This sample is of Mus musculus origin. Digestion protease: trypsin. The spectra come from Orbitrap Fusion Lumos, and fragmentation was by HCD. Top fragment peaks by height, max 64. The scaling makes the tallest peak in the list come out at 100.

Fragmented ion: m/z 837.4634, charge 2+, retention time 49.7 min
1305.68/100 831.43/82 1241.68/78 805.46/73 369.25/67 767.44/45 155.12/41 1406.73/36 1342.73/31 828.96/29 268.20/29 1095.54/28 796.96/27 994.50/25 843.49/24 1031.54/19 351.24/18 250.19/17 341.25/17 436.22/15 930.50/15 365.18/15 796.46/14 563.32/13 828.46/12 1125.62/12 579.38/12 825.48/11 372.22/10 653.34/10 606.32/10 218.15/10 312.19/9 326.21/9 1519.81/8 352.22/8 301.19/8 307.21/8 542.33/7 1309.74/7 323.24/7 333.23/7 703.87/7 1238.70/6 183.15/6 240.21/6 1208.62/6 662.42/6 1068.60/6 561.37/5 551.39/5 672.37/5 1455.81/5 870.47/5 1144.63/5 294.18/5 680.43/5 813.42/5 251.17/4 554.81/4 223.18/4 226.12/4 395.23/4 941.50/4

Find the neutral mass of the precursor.
1672.912 Da, calculated as (m/z − 1.00728) × 2.

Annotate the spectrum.
* 218.15 = y2
* 365.18 = y3
* 436.22 = y4
* 606.32 = y6
* 831.43 = y8
* 994.50 = y9
* 1095.54 = y10
* 1208.62 = y11
* 1305.68 = y12
* 653.34 = y12^2
* 1406.73 = y13
* 703.87 = y13^2
* 1519.81 = y14
* 155.12 = b1
* 268.20 = b2
* 369.25 = b3
* 579.38 = b5
* 680.43 = b6
* 843.49 = b7
* 1068.60 = b9
* 1125.62 = b10
* 563.32 = b10^2
* 1238.70 = b11
* 1309.74 = b12
* 301.19 = y3-CH4SO
* 372.22 = y4-CH4SO
* 542.33 = y6-CH4SO
* 767.44 = y8-CH4SO
* 930.50 = y9-CH4SO
* 1031.54 = y10-CH4SO
* 1144.63 = y11-CH4SO
* 1241.68 = y12-CH4SO
* 1342.73 = y13-CH4SO
* 1455.81 = y14-CH4SO
* 250.19 = b2-H2O
* 251.17 = b2-NH3
* 351.24 = b3-H2O
* 352.22 = b3-NH3
* 561.37 = b5-H2O
* 662.42 = b6-H2O
* 825.48 = b7-H2O
* 554.81 = b10-NH3^2
* 240.21 = a2
* 341.25 = a3
* 551.39 = a5
* 805.46 = precursor-CH4SO^2
* 828.46 = precursor-H2O^2
* 828.96 = precursor-NH3^2
* 226.12 = internal-PQ
* 294.18 = internal-LTP-H2O
* 312.19 = internal-LTP

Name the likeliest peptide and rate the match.
(+26)-KLTPITYPQGLAM(ox)AK
Reliability: strong, 90%

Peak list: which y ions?
y2, y3, y4, y6, y8, y9, y10, y11, y12, y13 and y14.